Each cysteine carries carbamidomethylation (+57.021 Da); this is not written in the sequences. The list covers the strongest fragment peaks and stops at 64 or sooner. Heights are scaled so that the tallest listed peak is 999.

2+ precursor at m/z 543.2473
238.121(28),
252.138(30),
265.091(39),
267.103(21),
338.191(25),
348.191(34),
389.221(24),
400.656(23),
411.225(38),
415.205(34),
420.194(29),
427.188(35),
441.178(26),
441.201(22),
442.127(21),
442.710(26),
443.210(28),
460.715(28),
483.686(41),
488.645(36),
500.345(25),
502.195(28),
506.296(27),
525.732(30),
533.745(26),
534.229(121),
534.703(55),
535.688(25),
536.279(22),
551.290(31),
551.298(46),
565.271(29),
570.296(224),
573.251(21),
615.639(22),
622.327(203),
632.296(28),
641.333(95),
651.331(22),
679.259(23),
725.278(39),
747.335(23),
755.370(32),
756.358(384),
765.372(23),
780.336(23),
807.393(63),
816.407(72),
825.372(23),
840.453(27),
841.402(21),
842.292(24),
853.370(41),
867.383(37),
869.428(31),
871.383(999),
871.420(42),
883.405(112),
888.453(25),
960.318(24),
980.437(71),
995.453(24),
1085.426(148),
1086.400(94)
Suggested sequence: DVDN(deam)AYM(ox)IK (confidence 0.99)
Mods: deamidation on N4 and oxidation on M7
Chemical formula: C46H72N10O18S
Precursor mass error: +4.9 ppm
Explained intensity: 47%
Backbone bonds with an ion: 5 of 8
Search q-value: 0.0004
Protein: Keratin, type II cytoskeletal 2 epidermal (KRT2, P35908)
Species: Homo sapiens
Annotation: 389.221 is y3-18 | 427.188 is y7-18^2+ | 506.296 is y4-64 | 570.296 is y4 | 641.333 is y5 | 679.259 is b6 | 756.358 is y6 | 807.393 is y7-64 | 853.370 is y7-18 | 871.383 is y7

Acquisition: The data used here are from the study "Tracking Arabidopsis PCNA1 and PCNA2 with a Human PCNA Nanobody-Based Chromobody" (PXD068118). Species: Arabidopsis thaliana. Experimental condition: material: flower buds; genotype: pPCNA1-PCNA1-TagRFP expressing; treatment: pull-down with RFP-Trap; extract: formaldehyde cross-linked RFP-Trap immunoprecipitate. The digesting enzyme was trypsin. For these measurements the instrument was timsTOF Pro 2.